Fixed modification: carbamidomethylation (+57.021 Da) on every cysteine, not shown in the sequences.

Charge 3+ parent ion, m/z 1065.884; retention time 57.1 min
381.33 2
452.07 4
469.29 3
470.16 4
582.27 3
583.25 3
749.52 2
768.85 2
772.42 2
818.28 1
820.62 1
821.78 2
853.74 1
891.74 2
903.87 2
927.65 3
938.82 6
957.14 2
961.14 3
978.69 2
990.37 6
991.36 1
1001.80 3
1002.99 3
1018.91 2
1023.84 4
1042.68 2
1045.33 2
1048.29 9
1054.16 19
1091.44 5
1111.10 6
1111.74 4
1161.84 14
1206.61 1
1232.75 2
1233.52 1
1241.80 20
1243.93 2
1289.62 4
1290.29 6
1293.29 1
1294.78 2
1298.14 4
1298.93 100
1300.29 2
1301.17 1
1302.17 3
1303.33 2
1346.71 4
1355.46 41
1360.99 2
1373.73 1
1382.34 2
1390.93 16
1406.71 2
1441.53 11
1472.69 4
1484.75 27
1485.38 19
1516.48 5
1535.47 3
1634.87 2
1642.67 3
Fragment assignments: y9 978.69; y15 1634.87; y18(2+) +GLA 938.82; y19(2+) +E 1002.99; y21(2+) +SE 1111.10; y22(2+) +T 1161.84; y23(2+) +C 1241.80; y24(2+) +N 1298.93; y25(2+) +I 1355.46; y26(2+) +A 1390.93; y26(3+) 927.65; y27(2+) +T 1441.53; y28(2+) +S 1484.75; y28(3+) 990.37; y23-18(2+) 1232.75; b5-18 469.29; b5-17 470.16; b6-18 582.27; b6-17 583.25; b14-18 1472.69
ID: QVSTAINCTSEEGLAVELSDLSAAFVDKIK (fairly confident)
Modified residues: only the fixed ones | Chemical formula: C137H227N35O50S | Monoisotopic mass: 3194.6017 Da | Matched intensity: 65% | Cleavages seen: 12 of 29 | Organism: Anaerotignum neopropionicum | Neutral mass: 3194.630 Da | Order taken from the database: Q1-V2, S10-E11, G13-A15, V16-L21, S22-K30

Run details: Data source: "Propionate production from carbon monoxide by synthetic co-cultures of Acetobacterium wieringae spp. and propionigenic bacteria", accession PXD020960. The study's record names Acetobacterium wieringae and Anaerotignum neopropionicum DSM 3847. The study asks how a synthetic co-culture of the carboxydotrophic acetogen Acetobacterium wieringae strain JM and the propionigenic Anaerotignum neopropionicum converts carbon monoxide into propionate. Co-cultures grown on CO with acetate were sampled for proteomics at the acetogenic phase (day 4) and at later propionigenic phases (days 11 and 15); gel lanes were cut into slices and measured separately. Experimental condition: strain: Acetobacterium wieringae strain JM + Anaerotignum neopropionicum DSM 3847; material: cell pellet; treatment: carbon monoxide with 20 mM acetate; medium: basal medium with 1 mM formate, 0.1 g/L yeast extract, 20 mM acetate, CO/N2/CO2 (50:30:20) headspace; time: day 4; extract: SDS lysate, in-gel trypsin digest; fraction: gel slice 1. Protease for the digest: trypsin. The measurements used LTQ Orbitrap as the mass spectrometer and CID for fragmentation. Fragment m/z values are accurate only to about 0.5.